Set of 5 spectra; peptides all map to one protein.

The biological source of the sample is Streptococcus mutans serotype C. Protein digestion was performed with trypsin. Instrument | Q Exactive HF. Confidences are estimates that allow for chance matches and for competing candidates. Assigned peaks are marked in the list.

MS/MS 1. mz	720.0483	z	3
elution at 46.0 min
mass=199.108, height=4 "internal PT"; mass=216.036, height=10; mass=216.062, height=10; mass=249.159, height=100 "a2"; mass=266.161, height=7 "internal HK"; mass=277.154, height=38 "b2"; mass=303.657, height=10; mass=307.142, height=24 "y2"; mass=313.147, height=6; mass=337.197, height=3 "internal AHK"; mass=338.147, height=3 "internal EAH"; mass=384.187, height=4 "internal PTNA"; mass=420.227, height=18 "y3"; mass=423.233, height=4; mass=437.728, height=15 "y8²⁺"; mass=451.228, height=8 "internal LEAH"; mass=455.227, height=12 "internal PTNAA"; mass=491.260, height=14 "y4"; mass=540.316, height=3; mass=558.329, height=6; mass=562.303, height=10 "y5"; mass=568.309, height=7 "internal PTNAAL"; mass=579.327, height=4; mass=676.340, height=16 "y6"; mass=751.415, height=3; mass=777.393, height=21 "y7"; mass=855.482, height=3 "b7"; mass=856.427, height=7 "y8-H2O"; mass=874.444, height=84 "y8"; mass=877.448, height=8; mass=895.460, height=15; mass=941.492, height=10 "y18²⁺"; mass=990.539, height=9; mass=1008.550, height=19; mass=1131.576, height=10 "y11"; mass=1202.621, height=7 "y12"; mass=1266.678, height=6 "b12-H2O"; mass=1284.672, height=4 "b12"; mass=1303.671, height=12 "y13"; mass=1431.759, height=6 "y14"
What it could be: {"YILEAHKTAGSLPTNAALC(cam)K": "99%"}

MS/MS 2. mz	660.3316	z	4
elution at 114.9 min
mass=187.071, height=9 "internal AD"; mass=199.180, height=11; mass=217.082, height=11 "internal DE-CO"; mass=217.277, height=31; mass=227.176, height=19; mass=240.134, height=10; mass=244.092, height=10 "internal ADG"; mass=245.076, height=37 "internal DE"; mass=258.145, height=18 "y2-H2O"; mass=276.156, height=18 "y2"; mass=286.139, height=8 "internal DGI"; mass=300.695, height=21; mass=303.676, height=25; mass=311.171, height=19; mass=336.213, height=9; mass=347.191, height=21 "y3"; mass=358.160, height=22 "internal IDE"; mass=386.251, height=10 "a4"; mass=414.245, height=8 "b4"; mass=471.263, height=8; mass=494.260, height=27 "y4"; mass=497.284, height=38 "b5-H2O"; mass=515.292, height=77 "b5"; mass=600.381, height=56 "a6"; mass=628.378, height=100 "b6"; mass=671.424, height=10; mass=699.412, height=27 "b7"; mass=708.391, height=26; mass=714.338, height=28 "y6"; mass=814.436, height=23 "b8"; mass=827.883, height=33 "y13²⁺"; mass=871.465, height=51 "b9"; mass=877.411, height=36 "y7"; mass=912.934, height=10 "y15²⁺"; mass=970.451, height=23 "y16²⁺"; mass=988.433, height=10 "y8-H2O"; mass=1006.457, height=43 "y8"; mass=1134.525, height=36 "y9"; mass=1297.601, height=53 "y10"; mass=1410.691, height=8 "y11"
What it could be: {"SRGLTLADGIDEIYKEYGYFAEK": "99%"}

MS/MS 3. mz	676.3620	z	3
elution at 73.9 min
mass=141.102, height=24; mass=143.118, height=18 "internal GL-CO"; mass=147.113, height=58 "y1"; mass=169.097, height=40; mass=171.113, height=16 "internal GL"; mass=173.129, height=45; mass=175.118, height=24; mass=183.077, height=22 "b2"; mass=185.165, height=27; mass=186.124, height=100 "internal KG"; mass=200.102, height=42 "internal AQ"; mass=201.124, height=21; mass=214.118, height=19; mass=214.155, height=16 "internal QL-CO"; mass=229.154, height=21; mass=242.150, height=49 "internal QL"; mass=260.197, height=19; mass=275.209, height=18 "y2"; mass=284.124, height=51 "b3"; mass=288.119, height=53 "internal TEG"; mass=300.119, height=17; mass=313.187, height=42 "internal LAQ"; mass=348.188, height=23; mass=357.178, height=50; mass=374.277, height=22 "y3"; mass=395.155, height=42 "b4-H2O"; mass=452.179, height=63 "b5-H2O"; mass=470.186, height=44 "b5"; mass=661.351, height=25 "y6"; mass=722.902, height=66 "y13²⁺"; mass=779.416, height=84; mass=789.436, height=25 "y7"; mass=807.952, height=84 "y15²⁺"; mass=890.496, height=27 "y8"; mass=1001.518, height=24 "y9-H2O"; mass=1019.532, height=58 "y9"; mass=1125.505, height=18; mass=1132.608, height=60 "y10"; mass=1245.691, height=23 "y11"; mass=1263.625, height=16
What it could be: {"(pyro)-QATEGLAQLIETKGDDVKK": "99%"}

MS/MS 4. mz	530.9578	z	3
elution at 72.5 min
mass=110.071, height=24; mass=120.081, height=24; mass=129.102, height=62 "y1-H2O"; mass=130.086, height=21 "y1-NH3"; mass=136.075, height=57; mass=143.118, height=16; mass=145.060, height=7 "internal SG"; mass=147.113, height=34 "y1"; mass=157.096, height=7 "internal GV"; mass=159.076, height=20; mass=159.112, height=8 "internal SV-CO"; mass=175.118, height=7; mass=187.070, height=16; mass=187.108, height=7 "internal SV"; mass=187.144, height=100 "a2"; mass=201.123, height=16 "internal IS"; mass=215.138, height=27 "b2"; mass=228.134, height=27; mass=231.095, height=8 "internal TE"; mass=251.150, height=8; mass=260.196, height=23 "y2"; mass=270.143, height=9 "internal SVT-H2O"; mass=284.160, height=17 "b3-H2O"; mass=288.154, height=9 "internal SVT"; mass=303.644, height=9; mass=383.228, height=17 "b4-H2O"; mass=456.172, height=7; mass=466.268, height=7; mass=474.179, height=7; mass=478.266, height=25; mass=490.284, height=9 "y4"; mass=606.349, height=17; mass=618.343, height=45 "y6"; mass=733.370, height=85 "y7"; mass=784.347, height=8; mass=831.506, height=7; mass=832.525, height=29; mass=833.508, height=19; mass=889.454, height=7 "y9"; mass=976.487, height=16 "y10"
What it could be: {"TISVTLSGVDGATEIK": "99%"}

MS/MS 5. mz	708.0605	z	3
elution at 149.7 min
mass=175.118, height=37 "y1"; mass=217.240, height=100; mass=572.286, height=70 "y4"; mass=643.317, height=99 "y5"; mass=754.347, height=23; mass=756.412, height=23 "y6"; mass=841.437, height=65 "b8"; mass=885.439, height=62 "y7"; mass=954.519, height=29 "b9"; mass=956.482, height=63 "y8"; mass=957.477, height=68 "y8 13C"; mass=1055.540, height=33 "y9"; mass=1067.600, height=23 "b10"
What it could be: {"DKDAIQAVLIVAEIAAYYR": "90%"}

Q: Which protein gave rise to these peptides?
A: Phosphoglucomutase (IGS65_002860, A0AAX1K4R5).

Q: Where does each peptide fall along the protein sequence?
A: QATEGLAQLIETKGDDVKK (65-83), YILEAHKTAGSLPTNAALCK (335-354), DKDAIQAVLIVAEIAAYYR (416-434), SRGLTLADGIDEIYKEYGYFAEK (435-457), TISVTLSGVDGATEIK (458-473).

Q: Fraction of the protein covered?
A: 17% (97 of 571 residues).